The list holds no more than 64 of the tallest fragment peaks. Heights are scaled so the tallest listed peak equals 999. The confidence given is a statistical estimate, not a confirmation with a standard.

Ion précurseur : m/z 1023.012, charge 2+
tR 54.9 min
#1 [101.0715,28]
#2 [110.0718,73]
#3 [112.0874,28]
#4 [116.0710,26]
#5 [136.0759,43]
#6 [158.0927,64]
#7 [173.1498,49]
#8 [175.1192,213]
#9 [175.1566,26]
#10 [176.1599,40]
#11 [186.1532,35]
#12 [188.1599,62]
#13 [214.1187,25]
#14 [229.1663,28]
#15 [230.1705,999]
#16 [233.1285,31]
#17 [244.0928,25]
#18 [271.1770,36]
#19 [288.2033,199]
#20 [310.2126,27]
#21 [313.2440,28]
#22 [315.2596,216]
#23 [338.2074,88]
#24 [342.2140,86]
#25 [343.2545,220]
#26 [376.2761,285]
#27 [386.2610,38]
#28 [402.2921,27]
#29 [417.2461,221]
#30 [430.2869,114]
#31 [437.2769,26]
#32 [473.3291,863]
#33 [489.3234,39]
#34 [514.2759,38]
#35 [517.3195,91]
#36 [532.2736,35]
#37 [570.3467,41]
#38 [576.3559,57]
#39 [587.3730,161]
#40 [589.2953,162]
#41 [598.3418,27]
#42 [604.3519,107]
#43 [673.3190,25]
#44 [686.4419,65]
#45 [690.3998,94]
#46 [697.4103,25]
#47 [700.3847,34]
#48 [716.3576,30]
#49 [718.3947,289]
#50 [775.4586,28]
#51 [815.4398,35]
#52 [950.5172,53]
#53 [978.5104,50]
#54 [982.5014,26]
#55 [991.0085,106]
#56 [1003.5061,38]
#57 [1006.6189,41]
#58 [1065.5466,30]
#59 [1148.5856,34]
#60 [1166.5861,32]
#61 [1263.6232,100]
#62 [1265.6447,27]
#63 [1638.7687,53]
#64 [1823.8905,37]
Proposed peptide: [+229.1629]-ISSSNPYSTVTM[+15.9949]DELR (high, 99%)
Molecular formula: C83[13C]4H142N21[15N]O32S
Theoretical neutral mass: 2043.9986 Da
Explained intensity: 59%
Bonds covered: 13 of 15
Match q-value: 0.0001
Precursor neutral mass: 2044.009 Da
Annotated peaks:
175.12,y(1)
288.20,y(2)
417.25,y(3)
532.27,y(4)
343.25,b(1)
430.29,b(2)
517.32,b(3)
604.35,b(4)
718.39,b(5)
815.44,b(6)
978.51,b(7)
1065.55,b(8)
1166.59,b(9)
158.09,y(1)-NH3
271.18,y(2)-NH3
716.36,y(6)-CH4SO
1003.51,y(9)-CH4SO
1263.62,y(11)-CH4SO
1638.77,y(15)-CH4SO
700.38,b(5)-H2O
1148.59,b(9)-H2O
315.26,a(1)
402.29,a(2)
489.32,a(3)
576.36,a(4)
690.40,a(5)
950.52,a(7)
991.01,p-CH4SO++
112.09,Imm-R-NH3
136.08,Imm-Y
230.17,intact tag

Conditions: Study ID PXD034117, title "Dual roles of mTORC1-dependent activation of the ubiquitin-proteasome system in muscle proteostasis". The sample is from Mus musculus. The proteins were cleaved with trypsin. Data acquired on Q Exactive HF.